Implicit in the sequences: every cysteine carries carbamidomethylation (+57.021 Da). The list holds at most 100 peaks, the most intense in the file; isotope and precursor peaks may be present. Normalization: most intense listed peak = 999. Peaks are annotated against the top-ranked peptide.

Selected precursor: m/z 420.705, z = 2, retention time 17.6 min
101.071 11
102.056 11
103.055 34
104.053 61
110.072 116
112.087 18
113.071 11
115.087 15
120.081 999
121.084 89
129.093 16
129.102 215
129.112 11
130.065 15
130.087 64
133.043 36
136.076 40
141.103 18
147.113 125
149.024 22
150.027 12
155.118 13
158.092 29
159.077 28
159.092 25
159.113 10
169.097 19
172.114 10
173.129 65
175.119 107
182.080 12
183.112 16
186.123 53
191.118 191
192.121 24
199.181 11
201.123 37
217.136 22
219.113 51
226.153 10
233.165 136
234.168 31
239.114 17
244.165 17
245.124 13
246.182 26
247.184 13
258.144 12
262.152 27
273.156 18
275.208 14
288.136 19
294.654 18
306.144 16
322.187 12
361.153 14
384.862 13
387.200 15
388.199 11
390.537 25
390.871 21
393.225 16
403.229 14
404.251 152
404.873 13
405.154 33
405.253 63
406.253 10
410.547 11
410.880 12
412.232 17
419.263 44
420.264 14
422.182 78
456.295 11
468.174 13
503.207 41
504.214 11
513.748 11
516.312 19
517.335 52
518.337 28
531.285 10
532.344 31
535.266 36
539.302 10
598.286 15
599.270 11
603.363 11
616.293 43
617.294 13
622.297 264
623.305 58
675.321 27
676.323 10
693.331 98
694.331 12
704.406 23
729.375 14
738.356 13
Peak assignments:
| m/z | ion |
|---|---|
| 175.119 | y1 +R |
| 262.152 | y2 +S |
| 535.266 | y4 +LC |
| 622.297 | y5 +S |
| 693.331 | y6 +A |
| 219.113 | b2 +FA |
| 306.144 | b3 +S |
| 158.092 | y1-NH3 |
| 245.124 | y2-NH3 |
| 405.154 | y3-NH3 |
| 675.321 | y6-H2O |
| 288.136 | b3-H2O |
| 191.118 | a2 |
| 159.077 | AS internal |
| 173.129 | SL-CO internal |
| 183.112 | SL-H2O internal |
| 201.123 | SL internal |
| 361.153 | SLC internal |
| 112.087 | immonium R-NH3 |
| 120.081 | immonium F |
| 129.112 | immonium R |
| 133.043 | immonium C(cam) |
| 121.084 | immonium F isotope |
| 192.121 | a2 isotope |
| 623.305 | y5 isotope |
| 676.323 | y6-H2O isotope |
| 694.331 | y6 isotope |
Proposed sequence: FASLCSR - probable
Calculated monoisotopic mass: 839.3960 Da
Intensity explained: 51%
Neutral mass: 839.395 Da

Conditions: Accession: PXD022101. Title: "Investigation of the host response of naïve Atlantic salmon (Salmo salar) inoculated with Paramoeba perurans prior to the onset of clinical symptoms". Sampled organism(s): Salmo salar. For digestion, trypsin was used. Setup: Q Exactive, HCD.